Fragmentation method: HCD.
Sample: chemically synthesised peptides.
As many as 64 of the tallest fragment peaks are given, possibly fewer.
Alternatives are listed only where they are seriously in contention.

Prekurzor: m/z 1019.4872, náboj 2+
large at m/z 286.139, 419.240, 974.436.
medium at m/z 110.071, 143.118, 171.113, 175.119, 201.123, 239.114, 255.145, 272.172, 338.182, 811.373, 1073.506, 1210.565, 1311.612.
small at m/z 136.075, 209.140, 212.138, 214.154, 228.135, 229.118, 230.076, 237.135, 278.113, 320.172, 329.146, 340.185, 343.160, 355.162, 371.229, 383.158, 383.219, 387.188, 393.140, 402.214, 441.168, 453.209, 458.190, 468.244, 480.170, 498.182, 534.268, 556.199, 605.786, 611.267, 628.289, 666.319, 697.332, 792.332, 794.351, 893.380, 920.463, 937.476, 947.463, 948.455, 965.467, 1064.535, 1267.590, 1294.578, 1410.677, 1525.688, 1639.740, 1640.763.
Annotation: {"y1": 175.119, "y2": 272.172, "y3": 419.240, "y4": 534.268, "y5": 697.332, "y6": 811.373, "y7": 974.436, "y8": 1073.506, "y9": 1210.565, "y9(2+)": 605.786, "y10": 1311.612, "y11": 1410.677, "y13": 1639.740, "b2": 171.113, "b3": 286.139, "b6": 628.289, "b9": 965.467, "b10": 1064.535, "y2-NH3": 255.145, "y3-NH3": 402.214, "y6-NH3": 794.351, "y10-NH3": 1294.578, "b6-NH3": 611.267, "b9-H2O": 947.463, "a2": 143.118, "a9": 937.476, "VT internal": 201.123, "HV-CO internal": 209.140, "LN internal": 228.135, "LD internal": 229.118, "ND internal": 230.076, "HV internal": 237.135, "TH internal": 239.114, "YN internal": 278.113, "VTH-H2O internal": 320.172, "NDV internal": 329.146, "VTH internal": 338.182, "DLN internal": 343.160, "NYD internal": 393.140, "DVTH internal": 453.209, "DLND internal": 458.190, "imm H": 110.071, "imm Y": 136.075}
Candidate: GLDLNDVTHVYNYDFPR
Conf.: 99%
Mods: none | Monoisotopic mass: 2036.9592 Da | Precursor mass error: +0.3 ppm | Precursor neutral mass: 2036.960 Da | Residues the ladder does not order: G1-L2, N5-D6